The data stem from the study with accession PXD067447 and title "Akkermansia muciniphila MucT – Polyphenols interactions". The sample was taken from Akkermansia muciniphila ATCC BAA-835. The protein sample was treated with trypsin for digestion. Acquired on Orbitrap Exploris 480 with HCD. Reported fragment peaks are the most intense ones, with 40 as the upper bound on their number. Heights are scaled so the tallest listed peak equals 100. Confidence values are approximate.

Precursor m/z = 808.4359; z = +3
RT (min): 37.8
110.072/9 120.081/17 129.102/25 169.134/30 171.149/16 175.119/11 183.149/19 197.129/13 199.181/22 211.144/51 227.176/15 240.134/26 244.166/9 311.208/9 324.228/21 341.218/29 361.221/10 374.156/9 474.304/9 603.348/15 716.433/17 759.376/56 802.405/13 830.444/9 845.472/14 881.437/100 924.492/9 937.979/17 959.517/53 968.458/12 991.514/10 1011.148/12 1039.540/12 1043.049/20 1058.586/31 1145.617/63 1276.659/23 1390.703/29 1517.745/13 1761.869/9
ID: AAPVPLIPFPSQVDWKTGTC(+71.04)PK (35%)
Interpreted peaks:
881.437: y15++
759.376: y13++
240.134: b3
129.102: y1-H2O
324.228: int PLI
1043.049: y18++
937.979: y16++
120.081: imm F
1517.745: y13
991.514: y8
244.166: y2
1761.869: y15